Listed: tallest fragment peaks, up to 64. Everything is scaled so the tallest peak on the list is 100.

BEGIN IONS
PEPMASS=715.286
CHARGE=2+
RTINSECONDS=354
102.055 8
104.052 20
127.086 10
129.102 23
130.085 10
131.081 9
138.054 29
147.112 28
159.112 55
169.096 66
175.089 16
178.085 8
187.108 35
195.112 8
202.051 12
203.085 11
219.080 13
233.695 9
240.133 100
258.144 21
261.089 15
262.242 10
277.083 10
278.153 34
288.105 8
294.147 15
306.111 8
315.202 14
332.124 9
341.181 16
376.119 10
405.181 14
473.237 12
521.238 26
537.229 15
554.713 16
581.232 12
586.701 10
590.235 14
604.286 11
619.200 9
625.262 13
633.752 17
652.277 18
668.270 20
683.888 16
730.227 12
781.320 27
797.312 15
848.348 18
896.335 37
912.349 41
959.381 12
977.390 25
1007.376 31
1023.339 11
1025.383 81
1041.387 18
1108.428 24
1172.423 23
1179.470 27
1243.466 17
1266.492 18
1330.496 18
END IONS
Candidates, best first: {"VSAM[Oxidation]EDEMNEMK": "80%", "VSAMEDEMNEM[Oxidation]K": "15%", "VSAMEDEM[Oxidation]NEMK": "5%"}
The fragments leave the site open.
Neutral mass: 1428.557 Da
Peak identities (top candidate): 147.112 is y1 +K; 278.153 is y2 +M; 521.238 is y4 +NE; 652.277 is y5 +M; 781.320 is y6 +E; 896.335 is y7 +D; 1025.383 is y8 +E; 1172.423 is y9 +M[Oxidation]; 1243.466 is y10 +A; 1330.496 is y11 +S; 187.108 is b2 +VS; 258.144 is b3 +A; 405.181 is b4 +M[Oxidation]; 129.102 is y1-H2O; 130.085 is y1-NH3; 1007.376 is y8-H2O; 1108.428 is y9-CH4SO; 1179.470 is y10-CH4SO; 1266.492 is y11-CH4SO; 169.096 is b2-H2O; 240.133 is b3-H2O; 341.181 is b4-CH4SO; 959.381 is b9-CH4SO; 159.112 is a2; 219.080 is int. AM[Oxidation]; 261.089 is int. EM; 277.083 is int. M[Oxidation]E; 306.111 is int. SAM[Oxidation]; 376.119 is int. DEM; 102.055 is imm E; 104.052 is imm M

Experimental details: The protein sample was treated with trypsin for digestion. The instrument was Orbitrap Fusion Lumos.